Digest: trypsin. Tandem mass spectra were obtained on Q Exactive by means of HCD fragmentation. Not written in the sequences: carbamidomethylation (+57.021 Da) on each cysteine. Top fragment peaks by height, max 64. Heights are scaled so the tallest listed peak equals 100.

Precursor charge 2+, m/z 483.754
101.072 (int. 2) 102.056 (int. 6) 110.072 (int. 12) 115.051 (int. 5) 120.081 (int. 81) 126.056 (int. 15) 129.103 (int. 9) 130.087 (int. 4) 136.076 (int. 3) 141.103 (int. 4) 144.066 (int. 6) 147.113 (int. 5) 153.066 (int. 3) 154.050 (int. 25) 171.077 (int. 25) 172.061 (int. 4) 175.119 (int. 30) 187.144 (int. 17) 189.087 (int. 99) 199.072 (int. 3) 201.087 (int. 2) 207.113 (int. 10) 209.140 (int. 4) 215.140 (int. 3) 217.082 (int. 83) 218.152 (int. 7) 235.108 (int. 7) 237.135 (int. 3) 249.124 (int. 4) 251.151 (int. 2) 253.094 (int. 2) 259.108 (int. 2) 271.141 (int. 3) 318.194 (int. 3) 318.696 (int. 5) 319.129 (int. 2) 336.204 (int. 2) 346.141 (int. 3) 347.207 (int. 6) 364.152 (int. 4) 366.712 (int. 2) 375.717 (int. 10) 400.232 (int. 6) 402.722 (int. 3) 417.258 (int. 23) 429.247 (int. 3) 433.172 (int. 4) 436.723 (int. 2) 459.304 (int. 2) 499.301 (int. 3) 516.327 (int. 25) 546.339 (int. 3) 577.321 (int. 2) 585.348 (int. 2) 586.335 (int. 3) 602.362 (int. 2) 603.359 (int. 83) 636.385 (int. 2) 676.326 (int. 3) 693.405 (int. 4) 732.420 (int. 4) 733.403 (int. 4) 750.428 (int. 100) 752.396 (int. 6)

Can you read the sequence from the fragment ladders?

Neutral precursor mass: 965.493 Da, from m/z 483.754 at charge 2+.

y series (read from the C-terminus; start 19.018, water plus a proton):
y1 175.119: +156.101 = R
y 417.258: +242.139 = a gap (could be E + L/I, or K + N, in either order)
y 516.327: +99.069 = V
y 603.359: +87.032 = S
y 750.428: +147.069 = F
Remaining mass between the last y ion and MH+: 216.07 = a gap (could be D + T, or E + S, in either order)

Reading the b ions from the N-terminus, with a proton (1.007) as the start:
b2 217.082: +216.075 = a gap (could be D + T, or E + S, in either order)
b3 364.152: +147.070 = F

Sequence with mass gaps: (216.075 Da)FSV(242.139 Da)R.

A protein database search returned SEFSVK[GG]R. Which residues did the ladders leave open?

SE accounts for the 216.075 gap (calc. 216.075).
K[GG] accounts for the 242.139 gap (calc. 242.138).
The peptide's calculated mass is 965.493 Da.

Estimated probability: 0.99
Ion assignments:
mz,ion
102.056,imm. E
120.081,imm. F
175.119,y1
189.087,a2
199.072,b2-H2O
207.113,internal FS-CO
217.082,b2
235.108,internal FS
346.141,b3-H2O
364.152,b3
366.712,y5-H2O^2
375.717,y5^2
400.232,y2-NH3
417.258,y2
429.247,internal SVK[GG]
433.172,b4-H2O
499.301,y3-NH3
516.327,y3
585.348,y4-H2O
586.335,y4-NH3
603.359,y4
732.420,y5-H2O
733.403,y5-NH3
750.428,y5